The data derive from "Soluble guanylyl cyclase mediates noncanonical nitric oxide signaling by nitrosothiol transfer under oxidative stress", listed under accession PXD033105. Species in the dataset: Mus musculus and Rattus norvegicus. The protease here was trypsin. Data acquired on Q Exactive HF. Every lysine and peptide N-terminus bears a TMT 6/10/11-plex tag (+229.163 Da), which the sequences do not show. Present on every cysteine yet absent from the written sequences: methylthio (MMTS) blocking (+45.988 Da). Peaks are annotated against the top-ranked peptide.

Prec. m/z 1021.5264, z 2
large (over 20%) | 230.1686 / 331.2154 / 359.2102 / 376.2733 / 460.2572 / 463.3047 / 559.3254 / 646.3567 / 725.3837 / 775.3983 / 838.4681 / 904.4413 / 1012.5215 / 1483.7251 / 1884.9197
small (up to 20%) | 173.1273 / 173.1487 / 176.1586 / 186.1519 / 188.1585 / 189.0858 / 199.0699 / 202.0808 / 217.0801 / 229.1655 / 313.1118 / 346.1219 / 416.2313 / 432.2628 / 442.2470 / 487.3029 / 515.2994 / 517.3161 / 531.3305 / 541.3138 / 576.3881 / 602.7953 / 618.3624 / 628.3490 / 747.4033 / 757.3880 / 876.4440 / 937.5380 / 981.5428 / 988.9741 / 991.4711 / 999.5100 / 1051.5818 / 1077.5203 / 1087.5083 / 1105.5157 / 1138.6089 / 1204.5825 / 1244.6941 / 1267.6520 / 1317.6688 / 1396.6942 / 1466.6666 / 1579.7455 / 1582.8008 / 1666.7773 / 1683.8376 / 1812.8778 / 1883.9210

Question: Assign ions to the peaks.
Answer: 376.2733 -> y1; 463.3047 -> y2; 576.3881 -> y3; 725.3837 -> y4; 838.4681 -> y5; 937.5380 -> y6; 1051.5818 -> y7; 1138.6089 -> y8; 1267.6520 -> y9; 1396.6942 -> y10; 1483.7251 -> y11; 1582.8008 -> y12; 1683.8376 -> y13; 359.2102 -> b1; 460.2572 -> b2; 559.3254 -> b3; 646.3567 -> b4; 775.3983 -> b5; 904.4413 -> b6; 991.4711 -> b7; 1105.5157 -> b8; 1204.5825 -> b9; 1317.6688 -> b10; 1466.6666 -> b11; 1579.7455 -> b12; 1666.7773 -> b13; 442.2470 -> b2-H2O; 541.3138 -> b3-H2O; 628.3490 -> b4-H2O; 757.3880 -> b5-H2O; 1087.5083 -> b8-H2O; 331.2154 -> a1; 432.2628 -> a2; 531.3305 -> a3; 618.3624 -> a4; 747.4033 -> a5; 876.4440 -> a6; 1077.5203 -> a8; 1012.5215 -> prec-H2O^2; 189.0858 -> int. SE-CO; 199.0699 -> int. SE-H2O; 202.0808 -> int. SN; 217.0801 -> int. SE; 346.1219 -> int. SEE; 230.1686 -> whole tag

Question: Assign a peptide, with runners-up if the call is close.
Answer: ETVSEESNVLCLSK
Confidence: confident, 99%

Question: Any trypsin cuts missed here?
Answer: It has none.

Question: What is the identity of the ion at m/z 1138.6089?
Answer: m/z 1138.6089 corresponds to y8, i.e. the last 8 residues (SNVLCLSK), charge 1+.